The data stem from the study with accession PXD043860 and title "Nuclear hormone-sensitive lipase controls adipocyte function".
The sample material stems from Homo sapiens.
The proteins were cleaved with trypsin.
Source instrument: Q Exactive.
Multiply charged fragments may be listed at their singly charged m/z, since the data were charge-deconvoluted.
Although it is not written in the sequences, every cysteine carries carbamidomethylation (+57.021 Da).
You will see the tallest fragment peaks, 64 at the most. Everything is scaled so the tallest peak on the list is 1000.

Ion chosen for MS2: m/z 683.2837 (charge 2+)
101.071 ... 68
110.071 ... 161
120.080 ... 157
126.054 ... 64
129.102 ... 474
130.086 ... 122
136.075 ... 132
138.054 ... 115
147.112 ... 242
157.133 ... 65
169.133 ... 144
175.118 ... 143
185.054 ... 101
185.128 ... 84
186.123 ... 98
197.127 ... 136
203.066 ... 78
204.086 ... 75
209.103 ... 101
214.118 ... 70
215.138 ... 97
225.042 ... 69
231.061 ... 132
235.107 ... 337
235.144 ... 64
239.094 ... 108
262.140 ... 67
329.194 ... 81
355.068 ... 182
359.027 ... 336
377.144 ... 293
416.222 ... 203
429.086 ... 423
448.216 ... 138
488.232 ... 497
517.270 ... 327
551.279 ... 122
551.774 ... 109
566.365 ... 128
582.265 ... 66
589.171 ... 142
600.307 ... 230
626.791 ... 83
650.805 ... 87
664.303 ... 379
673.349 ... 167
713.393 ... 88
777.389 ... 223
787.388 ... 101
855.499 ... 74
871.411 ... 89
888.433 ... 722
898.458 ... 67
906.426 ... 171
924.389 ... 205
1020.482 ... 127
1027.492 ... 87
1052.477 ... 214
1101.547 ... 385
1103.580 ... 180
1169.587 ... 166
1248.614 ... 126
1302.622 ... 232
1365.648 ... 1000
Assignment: DDDNELM(+15.99)TSGPR (prob. 0.99)
Formula: C52H84N16O25S | Theoretical neutral mass: 1364.5514 Da | Mass error: +1.0 ppm | Explained intensity: 26% | Cleavages seen: 9 of 11 | From protein: Inositol 1,4,5-trisphosphate-gated calcium channel ITPR2 (ITPR2, Q14571) | Residues whose order the peaks leave open: G10-P11
Fragment assignments: 175.118 (y1) | 203.066 (a2) | 231.061 (b2) | 329.194 (y3) | 416.222 (y4) | 517.270 (y5) | 589.171 (b5) | 600.307 (y6-CH4SO) | 664.303 (y6) | 713.393 (y7-CH4SO) | 777.389 (y7) | 888.433 (y8-H2O) | 906.426 (y8) | 1020.482 (y9)